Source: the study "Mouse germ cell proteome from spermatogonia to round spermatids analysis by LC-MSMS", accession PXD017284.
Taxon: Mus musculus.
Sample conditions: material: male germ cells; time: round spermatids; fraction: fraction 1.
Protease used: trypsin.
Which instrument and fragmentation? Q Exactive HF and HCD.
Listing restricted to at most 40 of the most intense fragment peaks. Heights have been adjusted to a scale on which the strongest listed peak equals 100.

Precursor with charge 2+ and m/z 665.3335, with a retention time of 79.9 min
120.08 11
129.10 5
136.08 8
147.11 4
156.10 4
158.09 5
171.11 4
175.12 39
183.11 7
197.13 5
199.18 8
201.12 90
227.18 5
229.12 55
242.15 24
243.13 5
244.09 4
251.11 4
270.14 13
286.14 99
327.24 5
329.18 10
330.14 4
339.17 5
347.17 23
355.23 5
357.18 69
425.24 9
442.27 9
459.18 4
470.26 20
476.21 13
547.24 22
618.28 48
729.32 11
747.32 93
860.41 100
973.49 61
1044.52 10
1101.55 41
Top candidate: DLGALIEAAEGDR
Est. probability: 99%
PTMs: none; Bond coverage: 10 of 12; Source protein: TELO2-interacting protein 2 (Tti2, Q8BGV4)
Ion assignments:
158.09: y1-NH3
171.11: int LG
175.12: y1
199.18: int LI-CO
201.12: a2
227.18: int LI
229.12: b2
242.15: int LGA
243.13: int IE
286.14: b3
329.18: a4
330.14: y3-NH3
339.17: b4-H2O
347.17: y3
355.23: int LGAL
357.18: b4
442.27: a5
459.18: y4-NH3
470.26: b5
476.21: y4
547.24: y5
618.28: y6
729.32: y7-H2O
747.32: y7
860.41: y8
973.49: y9
1044.52: y10
1101.55: y11